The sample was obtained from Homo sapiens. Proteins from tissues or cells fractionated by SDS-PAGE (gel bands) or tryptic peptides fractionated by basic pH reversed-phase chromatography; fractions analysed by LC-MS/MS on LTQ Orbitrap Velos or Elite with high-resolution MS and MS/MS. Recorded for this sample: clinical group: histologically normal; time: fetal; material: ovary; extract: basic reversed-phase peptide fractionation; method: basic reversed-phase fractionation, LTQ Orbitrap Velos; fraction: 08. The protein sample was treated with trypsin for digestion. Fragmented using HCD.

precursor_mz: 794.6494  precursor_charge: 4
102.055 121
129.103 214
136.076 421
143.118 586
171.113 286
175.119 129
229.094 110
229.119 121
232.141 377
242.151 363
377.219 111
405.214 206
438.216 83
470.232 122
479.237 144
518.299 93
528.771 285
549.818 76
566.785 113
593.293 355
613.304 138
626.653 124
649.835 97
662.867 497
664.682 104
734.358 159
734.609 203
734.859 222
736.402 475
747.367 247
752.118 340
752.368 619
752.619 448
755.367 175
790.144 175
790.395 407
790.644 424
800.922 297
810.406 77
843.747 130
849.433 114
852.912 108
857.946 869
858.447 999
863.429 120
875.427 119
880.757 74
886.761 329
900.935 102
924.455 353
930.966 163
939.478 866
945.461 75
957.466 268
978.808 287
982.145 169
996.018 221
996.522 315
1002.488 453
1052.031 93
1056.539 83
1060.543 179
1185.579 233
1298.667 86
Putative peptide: (+43.01)-NALKQETEVELYNEFPEPIKLDKNDR (confidence 90%)
Mods: carbamylation on the N-terminus
Formula: C139H219N37O48
Calculated mass: 3174.5833 Da
Error: -4.7 ppm
Intensity explained: 54%
Protein's organism: Homo sapiens
Peak identities: 858.45 is y14^2 isotope | 857.95 is y14^2 | 939.48 is y15^2 | 662.87 is y11^2 | 736.40 is y12^2 | 790.64 is precursor-17^4 isotope | 136.08 is immonium Y | 790.40 is precursor-17^4 | 593.29 is b10^2 | 996.52 is y16^2 isotope | 800.92 is y13^2 | 528.77 is b9^2 | 957.47 is b8 | 1185.58 is b10 | 996.02 is y16^2 | 1060.54 is y17^2 | 930.97 is y15-17^2 | 479.24 is b8^2 | 175.12 is y1 | 626.65 is y15^3 | 470.23 is b8-18^2 | 102.06 is immonium E | 229.12 is int. EV | 849.43 is y14-17^2 | 229.09 is b2 | 852.91 is b14^2 | 649.84 is b11^2 | 1052.03 is y17-17^2 | 1298.67 is b11 | 1056.54 is b9 | 810.41 is b7-18 | 549.82 is y9^2